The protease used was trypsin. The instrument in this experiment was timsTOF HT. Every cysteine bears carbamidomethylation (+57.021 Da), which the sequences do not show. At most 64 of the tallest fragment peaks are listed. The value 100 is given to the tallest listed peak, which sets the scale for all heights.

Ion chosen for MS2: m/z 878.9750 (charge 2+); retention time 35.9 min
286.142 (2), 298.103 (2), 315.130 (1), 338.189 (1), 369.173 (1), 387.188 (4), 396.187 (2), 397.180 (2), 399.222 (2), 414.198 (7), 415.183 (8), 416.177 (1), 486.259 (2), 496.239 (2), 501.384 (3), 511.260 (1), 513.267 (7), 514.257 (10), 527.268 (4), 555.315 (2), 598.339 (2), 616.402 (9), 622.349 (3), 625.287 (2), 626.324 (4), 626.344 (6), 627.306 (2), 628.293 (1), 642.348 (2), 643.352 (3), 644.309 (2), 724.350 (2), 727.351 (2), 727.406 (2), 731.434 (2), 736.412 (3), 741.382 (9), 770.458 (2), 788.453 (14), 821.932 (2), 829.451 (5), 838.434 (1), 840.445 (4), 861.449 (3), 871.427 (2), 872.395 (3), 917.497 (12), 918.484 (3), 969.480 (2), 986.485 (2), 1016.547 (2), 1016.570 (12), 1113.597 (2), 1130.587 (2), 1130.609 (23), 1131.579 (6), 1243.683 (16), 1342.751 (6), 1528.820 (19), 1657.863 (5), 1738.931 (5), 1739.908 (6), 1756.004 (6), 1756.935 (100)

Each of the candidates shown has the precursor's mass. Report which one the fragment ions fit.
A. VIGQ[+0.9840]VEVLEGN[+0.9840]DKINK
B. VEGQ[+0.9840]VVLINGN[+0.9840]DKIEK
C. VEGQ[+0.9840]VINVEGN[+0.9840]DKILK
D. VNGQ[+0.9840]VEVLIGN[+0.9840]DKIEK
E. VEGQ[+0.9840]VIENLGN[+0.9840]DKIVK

C, VEGQ[+0.9840]VINVEGN[+0.9840]DKILK.

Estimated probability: 0.98
Annotation: 501.384 -> y4, 616.402 -> y5, 731.434 -> y6, 788.453 -> y7, 917.497 -> y8, 1016.570 -> y9, 1130.609 -> y10, 1243.683 -> y11, 622.349 -> y11^2+, 1342.751 -> y12, 736.412 -> y13^2+, 1528.820 -> y14, 1657.863 -> y15, 829.451 -> y15^2+, 286.142 -> b3, 415.183 -> b4, 514.257 -> b5, 741.382 -> b7, 840.445 -> b8, 969.480 -> b9, 1113.597 -> y10-NH3, 727.406 -> y13-H2O^2+, 397.180 -> b4-H2O, 496.239 -> b5-H2O, 724.350 -> b7-NH3, 387.188 -> a4, 486.259 -> a5, 1756.935 -> prec, 399.222 -> internal GQ[+0.9840]VI, 416.177 -> internal GN[+0.9840]DK